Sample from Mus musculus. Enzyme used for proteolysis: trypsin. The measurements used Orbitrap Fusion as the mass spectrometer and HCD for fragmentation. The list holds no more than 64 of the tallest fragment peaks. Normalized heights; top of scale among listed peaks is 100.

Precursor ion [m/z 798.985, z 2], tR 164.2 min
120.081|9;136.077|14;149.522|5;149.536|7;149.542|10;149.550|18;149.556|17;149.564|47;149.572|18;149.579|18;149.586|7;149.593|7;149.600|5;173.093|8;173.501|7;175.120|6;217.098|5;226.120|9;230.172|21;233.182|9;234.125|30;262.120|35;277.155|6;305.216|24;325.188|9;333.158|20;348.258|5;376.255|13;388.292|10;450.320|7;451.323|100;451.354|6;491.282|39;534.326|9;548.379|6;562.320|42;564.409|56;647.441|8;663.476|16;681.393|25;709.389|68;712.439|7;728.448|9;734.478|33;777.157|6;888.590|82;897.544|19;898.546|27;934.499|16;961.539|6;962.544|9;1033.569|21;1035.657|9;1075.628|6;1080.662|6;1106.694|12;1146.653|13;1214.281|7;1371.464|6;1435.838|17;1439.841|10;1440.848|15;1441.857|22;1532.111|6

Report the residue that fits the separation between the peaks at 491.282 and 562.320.
Measured gap 71.038 versus residue mass 71.037: a match to alanine (A).

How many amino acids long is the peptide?
9 amino acid residues.

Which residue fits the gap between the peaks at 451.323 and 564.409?
Taking the difference yields 113.086, in agreement with leucine or isoleucine (L/I), residue mass 113.084.

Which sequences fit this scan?
[TMTpro]-ADAFPQVLK[TMTpro]
How sure: high

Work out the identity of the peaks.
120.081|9 immonium F;136.077|14 unassigned;149.522|5 unassigned;149.536|7 unassigned;149.542|10 unassigned;149.550|18 unassigned;149.556|17 unassigned;149.564|47 unassigned;149.572|18 unassigned;149.579|18 unassigned;149.586|7 unassigned;149.593|7 unassigned;149.600|5 unassigned;173.093|8 unassigned;173.501|7 unassigned;175.120|6 unassigned;217.098|5 unassigned;226.120|9 internal PQ;230.172|21 unassigned;233.182|9 unassigned;234.125|30 unassigned;262.120|35 unassigned;277.155|6 unassigned;305.216|24 whole tag;325.188|9 internal PQV;333.158|20 unassigned;348.258|5 a1;376.255|13 b1;388.292|10 unassigned;450.320|7 unassigned;451.323|100 y1;451.354|6 unassigned;491.282|39 b2;534.326|9 a3;548.379|6 unassigned;562.320|42 b3;564.409|56 y2;647.441|8 unassigned;663.476|16 y3;681.393|25 a4;709.389|68 b4;712.439|7 unassigned;728.448|9 unassigned;734.478|33 unassigned;777.157|6 unassigned;888.590|82 y5;897.544|19 unassigned;898.546|27 unassigned;934.499|16 b6;961.539|6 unassigned;962.544|9 unassigned;1033.569|21 b7;1035.657|9 y6;1075.628|6 unassigned;1080.662|6 unassigned;1106.694|12 y7;1146.653|13 b8;1214.281|7 unassigned;1371.464|6 unassigned;1435.838|17 unassigned;1439.841|10 unassigned;1440.848|15 unassigned;1441.857|22 unassigned;1532.111|6 unassigned

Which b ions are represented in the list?
b1, b2, b3, b4, b6, b7 and b8.